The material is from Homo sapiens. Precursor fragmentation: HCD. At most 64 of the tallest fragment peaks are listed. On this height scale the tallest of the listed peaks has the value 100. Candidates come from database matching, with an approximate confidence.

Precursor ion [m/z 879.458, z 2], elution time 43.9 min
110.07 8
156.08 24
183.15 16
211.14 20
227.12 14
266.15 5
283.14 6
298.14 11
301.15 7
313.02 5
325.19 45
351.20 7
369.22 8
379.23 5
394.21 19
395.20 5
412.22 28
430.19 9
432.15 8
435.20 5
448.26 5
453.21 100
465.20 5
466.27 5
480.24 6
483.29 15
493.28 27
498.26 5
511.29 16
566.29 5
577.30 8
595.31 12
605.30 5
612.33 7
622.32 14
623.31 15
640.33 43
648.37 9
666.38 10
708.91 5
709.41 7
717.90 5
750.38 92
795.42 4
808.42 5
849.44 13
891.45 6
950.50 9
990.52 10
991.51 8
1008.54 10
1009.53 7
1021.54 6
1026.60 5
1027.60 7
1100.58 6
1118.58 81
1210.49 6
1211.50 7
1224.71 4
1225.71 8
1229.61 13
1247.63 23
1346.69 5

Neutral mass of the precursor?
Neutral mass = 2 × (m/z − 1.00728) = 1756.901 Da.

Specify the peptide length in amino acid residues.
17 residues.

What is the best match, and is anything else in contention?
- PLNSVEPATVPSIPEAH, 0.99

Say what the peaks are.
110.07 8 imm(H)
156.08 24 y1+
183.15 16 a2+
211.14 20 b2+
227.12 14 y2+
266.15 5 ?
283.14 6 internal NSV-H2O
298.14 11 internal EPA
301.15 7 internal NSV
313.02 5 ?
325.19 45 b3+
351.20 7 ?
369.22 8 internal PATV
379.23 5 ?
394.21 19 b4-H2O+
395.20 5 ?
412.22 28 b4+
430.19 9 internal NSVE
432.15 8 ?
435.20 5 y4-H2O+
448.26 5 ?
453.21 100 y4+
465.20 5 ?
466.27 5 internal PATVP
480.24 6 ?
483.29 15 a5+
493.28 27 b5-H2O+
498.26 5 ?
511.29 16 b5+
566.29 5 y5+
577.30 8 ?
595.31 12 internal PSIPEA
605.30 5 ?
612.33 7 a6+
622.32 14 b6-H2O+
623.31 15 b6-NH3+
640.33 43 b6+
648.37 9 ?
666.38 10 ?
708.91 5 ?
709.41 7 ?
717.90 5 ?
750.38 92 y7+
795.42 4 ?
808.42 5 b8+
849.44 13 y8+
891.45 6 b9-H2O+
950.50 9 y9+
990.52 10 b10-H2O+
991.51 8 b10-NH3+
1008.54 10 b10+
1009.53 7 ?
1021.54 6 y10+
1026.60 5 ?
1027.60 7 ?
1100.58 6 y11-H2O+
1118.58 81 y11+
1210.49 6 ?
1211.50 7 ?
1224.71 4 ?
1225.71 8 ?
1229.61 13 y12-H2O+
1247.63 23 y12+
1346.69 5 y13+

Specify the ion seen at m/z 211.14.
m/z 211.14 represents b2+, namely the first 2 residues (PL), charge 1+.

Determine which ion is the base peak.
The m/z 453.21 peak is y4+, meaning the last 4 residues (PEAH), charge 1+.

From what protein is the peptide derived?
Mediator of RNA polymerase II transcription subunit 13 (MED13, Q9UHV7), residues 1053 to 1069.